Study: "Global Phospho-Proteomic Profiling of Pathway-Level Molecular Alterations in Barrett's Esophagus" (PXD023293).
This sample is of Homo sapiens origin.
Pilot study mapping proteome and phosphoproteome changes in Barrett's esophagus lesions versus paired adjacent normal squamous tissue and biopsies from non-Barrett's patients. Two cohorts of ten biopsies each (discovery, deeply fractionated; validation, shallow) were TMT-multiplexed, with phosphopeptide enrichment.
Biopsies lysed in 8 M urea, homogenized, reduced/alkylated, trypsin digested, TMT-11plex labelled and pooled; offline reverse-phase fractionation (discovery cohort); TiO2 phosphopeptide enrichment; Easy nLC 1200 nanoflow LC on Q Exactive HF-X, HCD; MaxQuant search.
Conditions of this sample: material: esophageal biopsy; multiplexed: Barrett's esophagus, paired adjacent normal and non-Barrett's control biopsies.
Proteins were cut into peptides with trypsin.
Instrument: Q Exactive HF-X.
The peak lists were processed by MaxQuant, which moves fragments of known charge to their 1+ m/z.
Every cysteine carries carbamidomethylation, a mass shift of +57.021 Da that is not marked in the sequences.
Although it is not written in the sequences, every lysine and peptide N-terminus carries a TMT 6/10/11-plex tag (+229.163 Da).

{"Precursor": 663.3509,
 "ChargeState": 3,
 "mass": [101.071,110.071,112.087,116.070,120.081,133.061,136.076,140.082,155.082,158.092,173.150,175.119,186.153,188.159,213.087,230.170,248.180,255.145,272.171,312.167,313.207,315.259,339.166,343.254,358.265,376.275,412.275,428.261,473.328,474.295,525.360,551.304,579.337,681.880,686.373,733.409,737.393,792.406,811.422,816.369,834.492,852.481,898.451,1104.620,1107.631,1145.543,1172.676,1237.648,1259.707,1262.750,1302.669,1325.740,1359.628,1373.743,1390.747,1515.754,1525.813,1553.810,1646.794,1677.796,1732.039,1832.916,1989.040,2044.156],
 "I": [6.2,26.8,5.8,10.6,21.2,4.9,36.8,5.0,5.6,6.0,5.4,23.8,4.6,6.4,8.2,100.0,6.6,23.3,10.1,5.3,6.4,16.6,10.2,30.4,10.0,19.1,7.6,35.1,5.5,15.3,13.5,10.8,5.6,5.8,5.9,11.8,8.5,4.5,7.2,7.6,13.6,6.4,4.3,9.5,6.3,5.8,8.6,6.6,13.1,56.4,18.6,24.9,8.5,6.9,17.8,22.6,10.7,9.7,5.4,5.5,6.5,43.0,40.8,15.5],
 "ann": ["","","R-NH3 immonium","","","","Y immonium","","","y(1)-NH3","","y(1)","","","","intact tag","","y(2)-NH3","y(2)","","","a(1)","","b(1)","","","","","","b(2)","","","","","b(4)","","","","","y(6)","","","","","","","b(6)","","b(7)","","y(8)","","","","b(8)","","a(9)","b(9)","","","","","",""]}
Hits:
* LMPDKESMYYPR, 0.99
Modifications: only the fixed ones | Formula: C84[13C]8H144N18[15N]2O24S2 | Calculated mass: 1987.0313 Da | Precursor mass error: -0.2 ppm | Explained intensity: 39% | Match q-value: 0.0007 | From protein: Ganglioside-induced differentiation-associated protein 1 (GDAP1, Q8TB36) | Protein's organism: Homo sapiens | Neutral mass: 1987.031 Da | Order not fixed by the main ion series: P3-D4, K5-E6